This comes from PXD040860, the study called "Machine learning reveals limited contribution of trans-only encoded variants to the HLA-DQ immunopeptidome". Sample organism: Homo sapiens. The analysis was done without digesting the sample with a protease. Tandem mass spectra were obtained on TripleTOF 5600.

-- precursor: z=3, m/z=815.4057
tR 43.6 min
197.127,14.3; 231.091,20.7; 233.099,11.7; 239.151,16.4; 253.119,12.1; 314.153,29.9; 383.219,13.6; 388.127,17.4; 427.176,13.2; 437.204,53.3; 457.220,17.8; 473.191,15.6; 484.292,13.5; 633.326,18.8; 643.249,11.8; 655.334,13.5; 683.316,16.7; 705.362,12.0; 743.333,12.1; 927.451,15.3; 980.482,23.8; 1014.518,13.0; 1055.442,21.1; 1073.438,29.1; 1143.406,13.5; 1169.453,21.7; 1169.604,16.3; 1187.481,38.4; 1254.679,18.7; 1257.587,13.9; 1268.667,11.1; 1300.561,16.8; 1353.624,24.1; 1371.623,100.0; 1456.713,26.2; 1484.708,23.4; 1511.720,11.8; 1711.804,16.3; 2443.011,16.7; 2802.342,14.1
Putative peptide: EEADIREDDNIAIIDVPVPSFS
Assignment confidence: 0.90
Mods: none
Elemental formula: C106H166N26O40
Theoretical neutral mass: 2443.1755 Da
Bonds covered: 8 of 21
Protein: Integral membrane protein 2A (ITM2A, O43736)
Protein positions: 113-134
Taxon: Homo sapiens
Precursor neutral mass: 2443.195 Da
Fragment annotation:
253.119	y2
437.204	y4
633.326	y6
1073.438	b9
1187.481	b10
1300.561	b11
1371.623	b12
1484.708	b13
1055.442	b9-H2O
1456.713	a13
197.127	internal VP